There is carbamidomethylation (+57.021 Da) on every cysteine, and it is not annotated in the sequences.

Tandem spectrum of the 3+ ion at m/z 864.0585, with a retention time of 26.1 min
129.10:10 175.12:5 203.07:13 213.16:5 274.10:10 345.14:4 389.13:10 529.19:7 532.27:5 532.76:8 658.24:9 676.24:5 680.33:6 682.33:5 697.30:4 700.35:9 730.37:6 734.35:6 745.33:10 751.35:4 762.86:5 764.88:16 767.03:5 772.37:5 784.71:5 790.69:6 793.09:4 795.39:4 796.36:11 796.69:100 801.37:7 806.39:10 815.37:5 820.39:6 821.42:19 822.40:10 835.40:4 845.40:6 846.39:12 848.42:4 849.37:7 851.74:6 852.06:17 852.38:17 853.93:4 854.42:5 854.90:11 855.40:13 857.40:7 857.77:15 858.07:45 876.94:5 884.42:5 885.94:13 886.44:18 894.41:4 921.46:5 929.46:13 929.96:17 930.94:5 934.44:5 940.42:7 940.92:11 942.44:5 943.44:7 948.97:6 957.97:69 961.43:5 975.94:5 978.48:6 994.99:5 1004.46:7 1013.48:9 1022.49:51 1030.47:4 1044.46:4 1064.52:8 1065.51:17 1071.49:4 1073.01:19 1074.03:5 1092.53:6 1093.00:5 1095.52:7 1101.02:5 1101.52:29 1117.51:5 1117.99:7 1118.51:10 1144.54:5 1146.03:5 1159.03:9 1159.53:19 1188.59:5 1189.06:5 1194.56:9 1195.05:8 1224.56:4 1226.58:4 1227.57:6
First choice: SDADGTEGSEIEDTDDSPKPAGVAVK, good
Theoretical neutral mass: 2589.1566 Da | Precursor neutral mass: 2589.154 Da | Residues whose order the peaks leave open: S1-D2, D13-K26
Assigned peaks:
129.10: y1-H2O
203.07: b2
274.10: b3
345.14: int ADGT
389.13: b4
529.19: b6-H2O
658.24: b7-H2O
676.24: b7
700.35: y14^2
764.88: y15^2
821.42: y16^2
858.07: prec-H2O^3
876.94: y17-H2O^2
885.94: y17^2
886.44: y17^2 isotope
929.46: y18^2
929.96: y18^2 isotope
948.97: y19-H2O^2
957.97: y19^2
1013.48: y20-H2O^2
1022.49: y20^2
1073.01: y21^2
1092.53: y22-H2O^2
1093.00: y22-NH3^2
1101.52: y22^2
1159.03: y23^2
1159.53: y23^2 isotope
1194.56: y24^2

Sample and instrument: The experiment used HCD for fragmentation. The peptides are synthetic standards.